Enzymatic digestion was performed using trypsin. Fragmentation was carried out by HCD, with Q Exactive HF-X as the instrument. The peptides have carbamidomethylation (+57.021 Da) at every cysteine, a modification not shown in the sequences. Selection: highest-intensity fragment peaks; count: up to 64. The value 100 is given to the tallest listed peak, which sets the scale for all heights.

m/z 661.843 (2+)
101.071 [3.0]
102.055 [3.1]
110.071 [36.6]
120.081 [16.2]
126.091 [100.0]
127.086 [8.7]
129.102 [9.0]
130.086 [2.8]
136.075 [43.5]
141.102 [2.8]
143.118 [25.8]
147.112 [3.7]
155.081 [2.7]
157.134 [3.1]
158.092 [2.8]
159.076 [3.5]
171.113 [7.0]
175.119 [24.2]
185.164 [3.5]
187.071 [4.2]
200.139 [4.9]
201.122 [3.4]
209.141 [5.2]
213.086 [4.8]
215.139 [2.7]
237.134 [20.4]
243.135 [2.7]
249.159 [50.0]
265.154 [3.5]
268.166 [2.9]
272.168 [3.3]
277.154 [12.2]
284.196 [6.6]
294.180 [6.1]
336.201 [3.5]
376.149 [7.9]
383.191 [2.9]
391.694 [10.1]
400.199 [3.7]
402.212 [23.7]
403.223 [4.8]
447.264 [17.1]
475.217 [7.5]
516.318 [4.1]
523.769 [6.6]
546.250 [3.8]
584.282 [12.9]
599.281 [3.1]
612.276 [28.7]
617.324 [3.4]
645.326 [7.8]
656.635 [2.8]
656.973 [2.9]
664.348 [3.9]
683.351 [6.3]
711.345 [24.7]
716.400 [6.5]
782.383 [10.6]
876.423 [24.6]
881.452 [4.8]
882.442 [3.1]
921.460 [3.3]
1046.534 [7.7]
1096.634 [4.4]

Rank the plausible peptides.
YIK[Acetyl]PDYVHVF [confident, 98%]

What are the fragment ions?
* 126.091 = K(ac)-NH3 immonium
* 249.159 = a2
* 136.075 = Y immonium
* 110.071 = H immonium
* 612.276 = int. PDYVH
* 143.118 = K(ac) immonium
* 711.345 = int. PDYVHV
* 876.423 = y7
* 402.212 = y3
* 447.264 = b3
* 120.081 = F immonium
* 277.154 = b2
* 376.149 = int. PDY
* 1046.534 = y8
* 475.217 = int. PDYV
* 523.769 = y8 2+
* 664.348 = y5
* 400.199 = int. YVH
* 336.201 = int. VHV
* 265.154 = y2
* 921.460 = b7
* 383.191 = int. K[Acetyl]PD

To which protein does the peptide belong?
ABC transporter ATP-binding subunit (SCO1922, Q9XAD4), residues 213 to 222.

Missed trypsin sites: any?
None.